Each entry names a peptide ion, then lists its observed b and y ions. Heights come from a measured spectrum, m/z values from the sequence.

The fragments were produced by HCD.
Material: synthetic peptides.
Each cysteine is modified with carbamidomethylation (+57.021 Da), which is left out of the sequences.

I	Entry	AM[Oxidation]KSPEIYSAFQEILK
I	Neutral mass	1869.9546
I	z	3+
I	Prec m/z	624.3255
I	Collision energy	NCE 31
mz,intensity %,Annotation
147.113,28,y1
219.080,15,b2
260.197,22,y2
330.655,15,b6²⁺
347.175,15,b3
373.281,17,y3
387.197,15,b7²⁺
389.229,13,y6²⁺
424.747,2,y7²⁺
434.207,23,b4
468.263,3,y8²⁺
468.728,7,b8²⁺
502.324,20,y4
512.244,7,b9²⁺
531.260,3,b5
549.795,3,y9²⁺
630.382,35,y5
660.302,57,b6
719.385,3,y12²⁺
773.386,52,b7
777.451,83,y6
848.488,60,y7
935.520,100,y8
1094.519,3,b10
1098.583,33,y9
1211.667,2,y10

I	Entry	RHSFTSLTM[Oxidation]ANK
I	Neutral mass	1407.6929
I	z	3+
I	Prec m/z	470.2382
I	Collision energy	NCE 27
mz,intensity %,Annotation
147.113,9,y1
147.587,3,b2²⁺
191.103,11,b3²⁺
261.156,10,y2
264.638,29,b4²⁺
290.642,13,y5²⁺
294.167,19,b2
315.161,35,b5²⁺
332.193,14,y3
347.184,10,y6²⁺
358.677,23,b6²⁺
381.199,32,b3
390.700,3,y7²⁺
415.219,14,b7²⁺
441.223,4,y8²⁺
465.743,8,b8²⁺
479.228,26,y4
528.268,44,b4
539.261,6,b9²⁺
574.779,2,b10²⁺
580.276,100,y5
629.315,18,b5
631.801,1,b11²⁺
693.360,33,y6
716.347,40,b6
780.392,47,y7
829.432,10,b7
881.440,20,y8
930.479,2,b8

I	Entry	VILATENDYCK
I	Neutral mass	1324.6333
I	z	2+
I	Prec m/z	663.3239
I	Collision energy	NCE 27
mz,intensity %,Annotation
147.113,4,y1
213.160,100,b2
307.143,12,y2
326.244,30,b3
397.281,8,b4
465.187,7,y7²⁺
470.207,10,y3
498.329,1,b5
500.706,1,y8²⁺
557.248,12,y9²⁺
585.234,5,y4
613.790,2,y10²⁺
699.277,15,y5
828.319,18,y6
929.367,57,y7
1000.404,63,y8
1113.488,88,y9
1226.572,3,y10

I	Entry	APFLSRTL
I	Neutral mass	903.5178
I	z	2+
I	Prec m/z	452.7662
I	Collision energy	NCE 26
mz,intensity %,Annotation
132.102,2,y1
169.097,20,b2
316.166,11,b3
368.721,4,y6²⁺
389.251,2,y3
417.248,100,y7²⁺
429.250,3,b4
476.283,33,y4
589.367,43,y5
736.435,66,y6
833.488,6,y7

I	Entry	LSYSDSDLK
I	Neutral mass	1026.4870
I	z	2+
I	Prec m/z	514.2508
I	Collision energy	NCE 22
mz,intensity %,Annotation
147.113,2,y1
201.123,51,b2
260.197,11,y2
364.187,2,b3
414.193,23,y7²⁺
451.219,2,b4
457.709,3,y8²⁺
462.256,4,y4
566.246,2,b5
577.283,9,y5
664.315,36,y6
768.305,5,b7
827.378,100,y7
914.410,54,y8

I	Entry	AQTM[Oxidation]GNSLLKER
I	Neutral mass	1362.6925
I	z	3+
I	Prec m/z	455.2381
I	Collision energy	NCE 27
mz,intensity %,Annotation
175.119,5,y1
200.103,27,b2
273.174,2,y4²⁺
301.151,2,b3
304.162,5,y2
373.232,2,y6²⁺
430.253,2,y7²⁺
432.257,12,y3
458.764,22,y8²⁺
532.282,23,y9²⁺
545.341,16,y4
582.806,100,y10²⁺
646.835,2,y11²⁺
658.425,3,y5
745.457,4,y6
859.500,2,y7
916.521,12,y8

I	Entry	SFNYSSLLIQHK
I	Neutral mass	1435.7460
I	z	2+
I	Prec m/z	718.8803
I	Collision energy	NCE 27
mz,intensity %,Annotation
147.113,41,y1
235.108,36,b2
284.172,30,y2
349.151,53,b3
412.230,33,y3
512.214,14,b4
525.314,36,y4
544.809,13,y9²⁺
601.830,53,y10²⁺
638.398,26,y5
751.482,22,y6
838.515,43,y7
925.547,100,y8
1025.530,10,b9
1088.610,38,y9
1202.653,65,y10

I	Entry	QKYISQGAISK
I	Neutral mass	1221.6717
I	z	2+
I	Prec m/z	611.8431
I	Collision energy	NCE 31
mz,intensity %,Annotation
147.113,5,y1
234.145,16,y2
257.161,3,b2
347.229,6,y3
420.224,10,b3
475.287,7,y5
547.814,6,y10²⁺
603.346,100,y6
690.378,38,y7
803.462,21,y8
876.457,1,b8
966.525,37,y9
989.541,2,b9

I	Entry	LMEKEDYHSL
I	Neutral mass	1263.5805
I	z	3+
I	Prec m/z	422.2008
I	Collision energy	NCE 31
mz,intensity %,Annotation
110.071,100,immonium H
132.102,56,y1
219.134,57,y2
245.132,8,b2
356.193,48,y3
446.214,39,y7²⁺
519.256,33,y4
567.250,11,b9²⁺
576.255,15,y9²⁺
634.283,32,y5
763.326,53,y6
891.421,43,y7
1020.463,15,y8

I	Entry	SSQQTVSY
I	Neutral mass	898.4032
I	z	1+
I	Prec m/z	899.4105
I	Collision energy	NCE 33
mz,intensity %,Annotation
175.071,24,b2
182.081,4,y1
269.113,53,y2
303.130,53,b3
431.188,75,b4
532.236,100,b5
597.288,6,y5
631.305,27,b6
718.337,6,b7

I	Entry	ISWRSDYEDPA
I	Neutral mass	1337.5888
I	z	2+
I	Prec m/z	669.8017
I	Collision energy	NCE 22
mz,intensity %,Annotation
187.108,100,y2
201.123,3,b2
302.135,21,y3
431.177,2,y4
543.304,2,b4
576.751,16,b9²⁺
625.278,7,b10²⁺
745.363,3,b6
908.426,5,b7
952.401,2,y8
1037.469,19,b8
1138.480,2,y9
1152.496,82,b9
1225.512,1,y10

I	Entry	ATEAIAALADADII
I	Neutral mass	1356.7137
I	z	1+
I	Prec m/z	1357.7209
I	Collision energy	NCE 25
mz,intensity %,Annotation
302.135,3,b3
373.172,14,b4
486.256,16,b5
557.293,40,b6
628.330,100,b7
730.398,9,y7
741.414,93,b8
801.435,8,y8
812.451,64,b9
872.472,4,y9
927.478,37,b10
998.515,31,b11
1113.542,76,b12
1226.626,23,b13